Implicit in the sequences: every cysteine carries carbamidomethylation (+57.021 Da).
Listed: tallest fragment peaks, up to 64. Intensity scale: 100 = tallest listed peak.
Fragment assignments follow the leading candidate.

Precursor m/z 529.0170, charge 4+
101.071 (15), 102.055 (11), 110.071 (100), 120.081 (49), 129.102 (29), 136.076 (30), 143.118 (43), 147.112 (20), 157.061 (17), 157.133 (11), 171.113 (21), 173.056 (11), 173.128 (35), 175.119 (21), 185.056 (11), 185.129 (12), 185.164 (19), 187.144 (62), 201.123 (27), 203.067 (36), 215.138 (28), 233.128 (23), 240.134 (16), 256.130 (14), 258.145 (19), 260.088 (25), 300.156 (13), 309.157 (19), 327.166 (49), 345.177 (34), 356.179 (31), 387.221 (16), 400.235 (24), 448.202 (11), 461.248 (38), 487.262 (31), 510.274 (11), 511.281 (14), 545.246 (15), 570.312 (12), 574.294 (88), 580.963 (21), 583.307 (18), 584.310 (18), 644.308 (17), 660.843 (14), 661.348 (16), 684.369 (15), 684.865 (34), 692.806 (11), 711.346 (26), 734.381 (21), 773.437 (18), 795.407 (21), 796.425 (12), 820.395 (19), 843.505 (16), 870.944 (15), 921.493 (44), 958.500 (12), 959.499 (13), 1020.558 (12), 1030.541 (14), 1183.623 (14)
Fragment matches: 110.07 imm(H), 574.29 y6+, 120.08 imm(F), 921.49 y9+, 143.12 internal GI-CO, 461.25 y9++, 203.07 b2+, 173.13 internal IS-CO, 345.18 internal GISS, 487.26 y5+, 356.18 y7++, 136.08 imm(Y), 201.12 internal IS, 711.35 y7+, 260.09 b3+, 400.24 y4+, 734.38 y13++, 171.11 internal GI, 580.96 y16+++, 175.12 y1+, 258.15 internal GIS, 583.31 y11-H2O++, 240.13 internal GIS-H2O, 387.22 internal ISSV, 661.35 y12++ iso1, 870.94 y16++, 256.13 internal SPA, 660.84 y12++, 1183.62 y11+, 1020.56 y10+, 173.06 internal N[Deamidated]G, 185.06 b2-H2O+
Candidates, best first: {"SN[Deamidated]GISSVFHYVPLHSSPAGR": "very high"}
Calculated mass: 2112.0389 Da
Explained intensity: 60%
Bonds covered: 13 of 19
Observed mass: 2112.039 Da

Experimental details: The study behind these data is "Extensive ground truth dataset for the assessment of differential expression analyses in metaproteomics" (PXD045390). Proteolysis was carried out with trypsin. The measurements used Orbitrap Exploris 480 as the mass spectrometer and HCD for fragmentation.